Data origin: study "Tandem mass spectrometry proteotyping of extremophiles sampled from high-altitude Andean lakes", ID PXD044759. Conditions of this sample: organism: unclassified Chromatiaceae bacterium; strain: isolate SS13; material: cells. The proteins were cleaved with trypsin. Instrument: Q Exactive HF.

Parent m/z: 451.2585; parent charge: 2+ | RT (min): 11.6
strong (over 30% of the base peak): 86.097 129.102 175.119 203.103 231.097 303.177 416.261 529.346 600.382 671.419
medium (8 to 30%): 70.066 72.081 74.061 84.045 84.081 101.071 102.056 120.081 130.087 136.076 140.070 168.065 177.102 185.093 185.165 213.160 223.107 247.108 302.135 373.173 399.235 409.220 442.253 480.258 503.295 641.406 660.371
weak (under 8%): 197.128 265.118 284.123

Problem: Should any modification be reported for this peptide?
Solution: No, nothing to report.

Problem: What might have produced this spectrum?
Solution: TEAAILGAR
P(correct): 0.99
Other possibilities: none

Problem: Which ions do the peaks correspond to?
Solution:
74.06,a1
84.05,imm(E-H2O)
86.10,imm(L/I)
102.06,imm(E)
175.12,y1
203.10,a2
231.10,b2
284.12,b3-H2O
302.14,b3
303.18,y3
373.17,b4
399.24,y4-NH3
416.26,y4
442.25,precursor-H2O^2
529.35,y5
600.38,y6
671.42,y7

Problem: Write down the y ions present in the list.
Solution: y1, y3, y4, y5, y6 and y7.

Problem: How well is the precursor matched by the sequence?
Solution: Calculation gives m/z 451.2587, hence an error of -0.5 ppm.

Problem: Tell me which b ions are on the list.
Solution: b2, b3 and b4.

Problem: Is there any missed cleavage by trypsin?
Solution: No missed cleavages.